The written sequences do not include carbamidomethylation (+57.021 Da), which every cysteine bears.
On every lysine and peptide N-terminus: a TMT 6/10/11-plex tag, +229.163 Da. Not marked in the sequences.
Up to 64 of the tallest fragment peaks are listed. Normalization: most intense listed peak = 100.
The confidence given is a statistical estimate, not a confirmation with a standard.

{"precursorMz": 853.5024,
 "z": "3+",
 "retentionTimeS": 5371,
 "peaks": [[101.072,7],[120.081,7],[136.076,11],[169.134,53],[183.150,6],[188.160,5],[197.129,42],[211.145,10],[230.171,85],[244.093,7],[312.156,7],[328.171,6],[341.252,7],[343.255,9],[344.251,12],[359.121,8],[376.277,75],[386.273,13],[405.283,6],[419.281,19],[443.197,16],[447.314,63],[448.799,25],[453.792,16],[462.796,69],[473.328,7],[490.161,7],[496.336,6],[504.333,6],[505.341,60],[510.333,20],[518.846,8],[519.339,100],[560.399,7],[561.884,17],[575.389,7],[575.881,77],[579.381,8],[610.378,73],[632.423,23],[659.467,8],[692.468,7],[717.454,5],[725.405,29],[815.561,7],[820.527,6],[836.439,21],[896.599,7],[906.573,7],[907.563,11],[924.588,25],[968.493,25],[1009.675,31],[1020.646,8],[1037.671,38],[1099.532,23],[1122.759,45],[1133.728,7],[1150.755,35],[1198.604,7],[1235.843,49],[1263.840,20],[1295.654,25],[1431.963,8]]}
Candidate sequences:
#1 RPILQSLLLPVMDQDYAK: 99%
Mods: only the fixed ones | Chemical formula: C111[13C]8H198N26[15N]2O31S | Theoretical neutral mass: 2557.4708 Da | Precursor error: +5.7 ppm | Bond coverage: 13 of 17 | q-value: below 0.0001 | Protein: ER membrane protein complex subunit 1 (Emc1, Q8C7X2) | Species: Mus musculus | Neutral mass: 2557.485 Da | Order taken from the database: P2-Q5, D13-Q14
Fragment matches:
376.277 y1 +K
447.314 y2 +A
610.378 y3 +Y
725.405 y4 +D
968.493 y6 +DQ
1099.532 y7 +M
1198.604 y8 +V
1295.654 y9 +P
386.273 b1 +R
419.281 b5^2+
924.588 b6 +S
462.796 b6^2+
1037.671 b7 +L
519.339 b7^2+
1150.755 b8 +L
575.881 b8^2+
1263.840 b9 +L
632.423 b9^2+
836.439 y5-17
579.381 b3-17
692.468 b4-17
820.527 b5-17
906.573 b6-18
907.563 b6-17
453.792 b6-18^2+
1020.646 b7-17
510.333 b7-18^2+
1133.728 b8-17
1009.675 a7
1122.759 a8
1235.843 a9
169.134 int. PV-28
183.150 int. PI-28
197.129 int. PV
211.145 int. PI
244.093 int. DQ
328.171 int. PVM
359.121 int. DQD
443.197 int. PVMD
490.161 int. MDQD
101.072 Q immonium
136.076 Y immonium
230.171 tag ion

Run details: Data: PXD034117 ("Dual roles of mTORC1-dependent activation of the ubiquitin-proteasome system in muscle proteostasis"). This sample is of Mus musculus origin. Digested with trypsin. Mass spectrometer used: Q Exactive HF.